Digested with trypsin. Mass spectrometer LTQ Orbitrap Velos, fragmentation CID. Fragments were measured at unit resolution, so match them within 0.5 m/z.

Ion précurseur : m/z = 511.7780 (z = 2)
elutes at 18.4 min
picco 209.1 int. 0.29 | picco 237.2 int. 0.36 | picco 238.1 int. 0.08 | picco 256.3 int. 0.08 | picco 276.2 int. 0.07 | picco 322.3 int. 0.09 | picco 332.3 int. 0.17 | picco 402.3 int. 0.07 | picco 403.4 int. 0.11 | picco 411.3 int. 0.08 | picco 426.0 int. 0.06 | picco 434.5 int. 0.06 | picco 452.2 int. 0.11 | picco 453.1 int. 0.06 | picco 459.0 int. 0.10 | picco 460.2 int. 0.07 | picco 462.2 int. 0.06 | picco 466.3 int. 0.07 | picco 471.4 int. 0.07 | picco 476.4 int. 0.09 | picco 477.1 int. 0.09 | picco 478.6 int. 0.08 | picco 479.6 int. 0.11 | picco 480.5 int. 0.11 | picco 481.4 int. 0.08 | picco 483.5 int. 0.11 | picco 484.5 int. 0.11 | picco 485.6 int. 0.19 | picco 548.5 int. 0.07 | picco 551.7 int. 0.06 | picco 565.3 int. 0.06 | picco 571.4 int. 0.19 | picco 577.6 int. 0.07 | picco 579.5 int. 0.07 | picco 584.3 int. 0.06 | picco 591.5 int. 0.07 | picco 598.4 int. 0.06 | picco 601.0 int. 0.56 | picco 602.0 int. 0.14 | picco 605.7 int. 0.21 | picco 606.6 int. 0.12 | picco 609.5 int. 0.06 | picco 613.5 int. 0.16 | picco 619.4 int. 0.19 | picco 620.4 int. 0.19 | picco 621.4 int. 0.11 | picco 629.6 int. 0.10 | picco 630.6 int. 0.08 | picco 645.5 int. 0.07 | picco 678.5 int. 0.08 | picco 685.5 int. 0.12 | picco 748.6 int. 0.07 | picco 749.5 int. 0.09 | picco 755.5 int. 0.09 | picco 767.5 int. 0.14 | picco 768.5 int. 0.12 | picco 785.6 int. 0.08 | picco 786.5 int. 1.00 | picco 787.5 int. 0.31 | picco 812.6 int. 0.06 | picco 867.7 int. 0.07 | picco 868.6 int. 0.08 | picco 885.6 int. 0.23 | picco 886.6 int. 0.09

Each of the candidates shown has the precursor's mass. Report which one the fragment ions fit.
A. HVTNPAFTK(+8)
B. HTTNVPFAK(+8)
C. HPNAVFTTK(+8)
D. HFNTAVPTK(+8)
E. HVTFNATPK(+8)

HVTNPAFTK(+8), labeled A. Matched b and y ion counts: 12 for A, 3 for B, 5 for C, 7 for D and 7 for E.

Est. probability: 0.99
Labelled peaks: 786.5 [y7], 237.2 [b2], 787.5 [y7 13C], 209.1 [a2], 885.6 [y8], 571.4 [y5], 767.5 [b7], 685.5 [y6], 403.4 [y3], 452.2 [b4], 886.6 [y8 13C], 749.5 [b7-H2O], 256.3 [y2]